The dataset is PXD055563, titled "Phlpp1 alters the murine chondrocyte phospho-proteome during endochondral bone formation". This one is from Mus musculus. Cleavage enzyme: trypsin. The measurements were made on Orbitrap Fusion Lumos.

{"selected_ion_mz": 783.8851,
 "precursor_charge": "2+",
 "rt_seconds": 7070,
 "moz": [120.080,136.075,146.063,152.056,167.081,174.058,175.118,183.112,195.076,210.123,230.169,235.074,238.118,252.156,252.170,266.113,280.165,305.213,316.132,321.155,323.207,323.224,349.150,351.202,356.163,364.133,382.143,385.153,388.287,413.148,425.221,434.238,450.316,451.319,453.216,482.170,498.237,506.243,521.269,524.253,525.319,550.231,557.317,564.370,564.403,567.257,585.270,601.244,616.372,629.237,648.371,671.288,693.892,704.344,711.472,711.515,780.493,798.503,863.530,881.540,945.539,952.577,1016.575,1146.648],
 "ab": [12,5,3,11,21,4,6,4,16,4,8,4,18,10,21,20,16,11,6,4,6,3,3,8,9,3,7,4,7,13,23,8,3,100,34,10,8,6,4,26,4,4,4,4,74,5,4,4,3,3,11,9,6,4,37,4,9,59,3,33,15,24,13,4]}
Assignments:
  451.32 y1
  564.40 y2
  798.50 y4
  711.47 y3
  453.22 b4-H3PO4
  881.54 y5-CH4SO
  524.25 b5-H3PO4
  952.58 y6-CH4SO
  945.54 y5
  1016.58 y6
  120.08 imm. F
  648.37 y9-H3PO4^2+
  305.21 tag ion
  780.49 y4-H2O
  356.16 b3-H3PO4
  671.29 b6-H3PO4
  382.14 int M(ox)SF
  316.13 int PAM(ox)
  235.07 int M(ox)S
  550.23 int PAM(ox)SF
  174.06 b1
  557.32 y7^2+
  525.32 y7-CH4SO^2+
  146.06 a1
  364.13 int M(ox)SF-H2O
Potential peptides:
- (ac)-MLS(ph)PAM(ox)SFLK(tmtpro) 99%
Modifications: acetylation on the N-terminus, phosphorylation on S3, oxidation on M6 and a TMTpro tag on K10 | Calculated mass: 1565.7559 Da | Error: -0.2 ppm | Share of listed intensity explained: 62% | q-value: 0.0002 | Observed mass: 1565.756 Da | Residues the ladder does not order: L2-S3